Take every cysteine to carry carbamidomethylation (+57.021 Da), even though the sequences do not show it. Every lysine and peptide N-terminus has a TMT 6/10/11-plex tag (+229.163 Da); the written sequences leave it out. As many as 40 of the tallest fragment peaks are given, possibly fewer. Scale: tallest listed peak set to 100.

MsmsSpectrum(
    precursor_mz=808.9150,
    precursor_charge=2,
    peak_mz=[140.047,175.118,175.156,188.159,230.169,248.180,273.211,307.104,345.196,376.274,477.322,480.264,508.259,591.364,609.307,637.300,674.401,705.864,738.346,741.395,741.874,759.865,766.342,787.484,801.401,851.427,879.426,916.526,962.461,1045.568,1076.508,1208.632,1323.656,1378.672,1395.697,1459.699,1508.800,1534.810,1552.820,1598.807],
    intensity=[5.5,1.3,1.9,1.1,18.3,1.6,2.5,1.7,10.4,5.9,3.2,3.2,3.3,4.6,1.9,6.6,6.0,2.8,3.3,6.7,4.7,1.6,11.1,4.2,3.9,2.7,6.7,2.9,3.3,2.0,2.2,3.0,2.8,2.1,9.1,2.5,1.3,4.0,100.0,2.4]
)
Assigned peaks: 376.274 y(1), 477.322 y(2), 591.364 y(3), 345.196 b(1), 508.259 b(2), 637.300 b(3), 766.342 b(4), 879.426 b(5), 674.401 y(4)-CH4SO, 787.484 y(5)-CH4SO, 916.526 y(6)-CH4SO, 1045.568 y(7)-CH4SO, 1208.632 y(8)-CH4SO, 962.461 b(6)-CH4SO, 1076.508 b(7)-CH4SO, 480.264 a(2), 609.307 a(3), 738.346 a(4), 851.427 a(5), 230.169 intact tag
Putative IDs:
1) DYQ(+0.98)ELM(+15.99)NTK [secure]
Mods: deamidation on Q3 and oxidation on M6; Order taken from the database: none

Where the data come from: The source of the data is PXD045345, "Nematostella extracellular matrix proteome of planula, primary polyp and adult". Sampled organism(s): Nematostella vectensis. Experimental condition: material: decellularized mesoglea (extracellular matrix). Proteins were proteolysed with trypsin. The instrument in this experiment was Q Exactive.